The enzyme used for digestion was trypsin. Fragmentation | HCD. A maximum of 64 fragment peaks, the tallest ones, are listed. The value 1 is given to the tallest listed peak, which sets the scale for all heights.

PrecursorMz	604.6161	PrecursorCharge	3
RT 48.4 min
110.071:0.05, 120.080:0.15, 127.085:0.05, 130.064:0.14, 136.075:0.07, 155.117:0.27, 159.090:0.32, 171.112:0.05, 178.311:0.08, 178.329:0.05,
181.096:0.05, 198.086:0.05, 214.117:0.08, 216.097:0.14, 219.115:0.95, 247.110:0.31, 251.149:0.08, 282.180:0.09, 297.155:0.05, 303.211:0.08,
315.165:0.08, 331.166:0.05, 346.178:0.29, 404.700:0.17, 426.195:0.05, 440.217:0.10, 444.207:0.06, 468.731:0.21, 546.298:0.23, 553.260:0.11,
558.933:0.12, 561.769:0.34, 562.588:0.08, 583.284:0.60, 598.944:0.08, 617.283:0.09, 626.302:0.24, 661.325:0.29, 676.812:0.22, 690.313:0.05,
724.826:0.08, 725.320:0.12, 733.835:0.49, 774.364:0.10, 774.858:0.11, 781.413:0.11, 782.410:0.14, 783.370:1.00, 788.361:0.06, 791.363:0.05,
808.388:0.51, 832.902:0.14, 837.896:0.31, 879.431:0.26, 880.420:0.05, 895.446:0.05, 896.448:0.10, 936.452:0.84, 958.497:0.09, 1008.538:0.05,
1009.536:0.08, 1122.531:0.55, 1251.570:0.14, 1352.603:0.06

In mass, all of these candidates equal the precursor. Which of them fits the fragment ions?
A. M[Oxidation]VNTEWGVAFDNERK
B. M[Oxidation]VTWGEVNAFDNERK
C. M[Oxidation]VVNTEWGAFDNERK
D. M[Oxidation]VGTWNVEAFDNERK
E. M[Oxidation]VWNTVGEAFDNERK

M[Oxidation]VVNTEWGAFDNERK, choice C. Matched b and y ion counts: 11 for A, 11 for B, 20 for C, 11 for D and 11 for E.

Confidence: very strong, 99%
Peak identities: 120.080 imm. F; 159.090 imm. W; 198.086 int(NT-18); 214.117 int(VN); 216.097 int(NT); 219.115 a2; 247.110 b2; 282.180 b3-64; 297.155 int(VNT-18); 303.211 y2; 315.165 int(VNT); 331.166 y5^2+; 346.178 b3; 404.700 y6^2+; 440.217 y7^2+; 444.207 int(VNTE); 468.731 y8^2+; 546.298 y4; 553.260 y9-17^2+; 561.769 y9^2+; 583.284 precursor-64^3+; 598.944 precursor-17^3+; 617.283 y10-18^2+; 661.325 y5; 676.812 y11^2+; 690.313 b6; 724.826 y12-18^2+; 725.320 y12-17^2+; 733.835 y12^2+; 774.364 y13-18^2+; 774.858 y13-17^2+; 783.370 y13^2+; 791.363 y6-17; 808.388 y6; 832.902 y14^2+; 879.431 y7; 936.452 y8; 1122.531 y9; 1251.570 y10